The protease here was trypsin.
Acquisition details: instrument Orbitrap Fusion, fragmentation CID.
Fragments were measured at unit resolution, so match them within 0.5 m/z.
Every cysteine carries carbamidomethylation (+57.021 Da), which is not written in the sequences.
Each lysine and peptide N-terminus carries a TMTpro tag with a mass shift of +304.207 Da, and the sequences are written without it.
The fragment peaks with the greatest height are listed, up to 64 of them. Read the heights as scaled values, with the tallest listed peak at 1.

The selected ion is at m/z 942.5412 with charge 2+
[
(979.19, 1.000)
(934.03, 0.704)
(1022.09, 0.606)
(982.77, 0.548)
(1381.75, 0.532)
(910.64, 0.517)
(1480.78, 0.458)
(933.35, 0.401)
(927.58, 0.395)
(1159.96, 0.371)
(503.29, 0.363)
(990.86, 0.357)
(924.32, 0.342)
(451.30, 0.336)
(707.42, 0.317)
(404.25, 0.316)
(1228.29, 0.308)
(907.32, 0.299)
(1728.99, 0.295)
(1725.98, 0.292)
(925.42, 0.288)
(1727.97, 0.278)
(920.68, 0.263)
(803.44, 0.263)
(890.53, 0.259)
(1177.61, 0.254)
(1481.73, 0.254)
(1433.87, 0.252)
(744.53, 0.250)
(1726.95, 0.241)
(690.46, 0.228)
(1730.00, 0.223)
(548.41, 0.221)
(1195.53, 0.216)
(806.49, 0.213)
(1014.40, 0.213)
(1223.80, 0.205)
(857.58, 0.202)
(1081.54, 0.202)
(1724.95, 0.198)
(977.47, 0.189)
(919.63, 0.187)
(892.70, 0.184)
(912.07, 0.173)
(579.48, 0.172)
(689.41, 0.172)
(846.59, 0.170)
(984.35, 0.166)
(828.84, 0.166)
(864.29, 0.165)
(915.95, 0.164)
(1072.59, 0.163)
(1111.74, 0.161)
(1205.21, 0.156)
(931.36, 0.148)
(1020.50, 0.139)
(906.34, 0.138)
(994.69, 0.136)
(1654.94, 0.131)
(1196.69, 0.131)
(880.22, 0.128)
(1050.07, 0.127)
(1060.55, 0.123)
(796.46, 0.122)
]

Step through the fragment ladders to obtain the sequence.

Precursor: m/z 942.5412; charge: 2+; neutral mass: 1883.068 Da.

The y ions, taken from the C-terminus, build up from water plus a proton (19.018):
y1 451.30: +432.28 = K(+304.21)
y2 579.48: +128.18 = Q
y3 707.42: +127.94 = Q
y4 806.49: +99.07 = V
y6 994.69: +188.20 = a mass that would fit G + M, or S + T
y7 1081.54: +86.85 = S
y8 1195.53: +113.99 = N
y9 1381.75: +186.22 = W
y10 1480.78: +99.03 = V
Step from the final y ion to the whole peptide (MH+): 403.30 = V with the terminal +304.21

b series, N-terminal end first, starting from the mass of a proton (1.007):
b1 404.25: +403.24 = V with the terminal +304.21
b2 503.29: +99.04 = V
b3 689.41: +186.12 = W
b4 803.44: +114.03 = N
b5 890.53: +87.09 = S
b6 977.47: +86.94 = S
b8 1177.61: +200.14 = a mass that would fit A + E, or L/I + S, or T + V
b10 1433.87: +256.26 = possibly Q + Q
Delta mass, final b ion to full peptide (MH+ minus water): 432.19 = K(+304.21)

Across the two ladders, b 977.47 to the complement of y 806.49: 101.12 = T

The sequence assigned to this spectrum is VVWNSSTVQQK, and its computed mass is 1883.076 Da.

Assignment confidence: 99%
Assignments: 451.30 = y1, 579.48 = y2, 707.42 = y3, 806.49 = y4, 994.69 = y6, 1081.54 = y7, 1195.53 = y8, 1381.75 = y9, 1480.78 = y10, 404.25 = b1, 503.29 = b2, 689.41 = b3, 803.44 = b4, 890.53 = b5, 977.47 = b6, 1177.61 = b8, 1433.87 = b10, 690.46 = y3-NH3, 1060.55 = b7-H2O, 933.35 = precursor-H2O²⁺, 1196.69 = y8 13C, 1481.73 = y10 13C